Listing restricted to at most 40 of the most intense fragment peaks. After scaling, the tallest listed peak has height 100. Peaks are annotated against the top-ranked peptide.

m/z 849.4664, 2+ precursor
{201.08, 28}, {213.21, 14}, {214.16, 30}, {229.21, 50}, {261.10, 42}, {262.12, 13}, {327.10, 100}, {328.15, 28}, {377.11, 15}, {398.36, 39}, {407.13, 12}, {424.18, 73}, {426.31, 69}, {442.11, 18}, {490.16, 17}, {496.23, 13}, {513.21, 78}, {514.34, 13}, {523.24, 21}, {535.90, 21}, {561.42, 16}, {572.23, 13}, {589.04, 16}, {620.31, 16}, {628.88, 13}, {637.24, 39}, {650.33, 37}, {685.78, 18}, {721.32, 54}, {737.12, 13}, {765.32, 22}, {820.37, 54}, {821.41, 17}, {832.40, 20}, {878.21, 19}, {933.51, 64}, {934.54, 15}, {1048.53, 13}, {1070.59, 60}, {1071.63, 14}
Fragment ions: y4 513.21 | y5 +H 650.33 | y6 +A 721.32 | y7 +V 820.37 | y8 +L 933.51 | y9 +H 1070.59 | y9^2 535.90 | y10^2 +W 628.88 | y11^2 +N 685.78 | b2 +DL 229.21 | b3 +V 328.15 | b4 +N 442.11 | b6 +WH 765.32 | b9 +LVA 1048.53 | y4-NH3 496.23 | b4-H2O 424.18 | a2 201.08 | y4 iso1 514.34 | y7 iso1 821.41 | y8 iso1 934.54 | y9 iso1 1071.63
Peptide matches:
#1 DLVNWHLVAHPLQR - firm, 99%
Modified residues: none; Calculated mass: 1696.9162 Da; Error: +1.2 ppm; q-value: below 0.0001; Source protein: Beta-xylosidase (xynB, P94489); Location: 44-57; Species: Bacillus subtilis; Precursor neutral mass: 1696.918 Da

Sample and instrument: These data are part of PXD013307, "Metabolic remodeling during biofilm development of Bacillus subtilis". The sample under study is from Bacillus subtilis subsp. subtilis NCIB 3610 = ATCC 6051 = DSM 10. Sample conditions: strain: NCIB 3610; material: pellicle biofilm cells; time: 32 h. Enzyme used for proteolysis: trypsin. Method used for fragmentation: HCD. Fragment masses are of low resolution, good to about 0.5 m/z.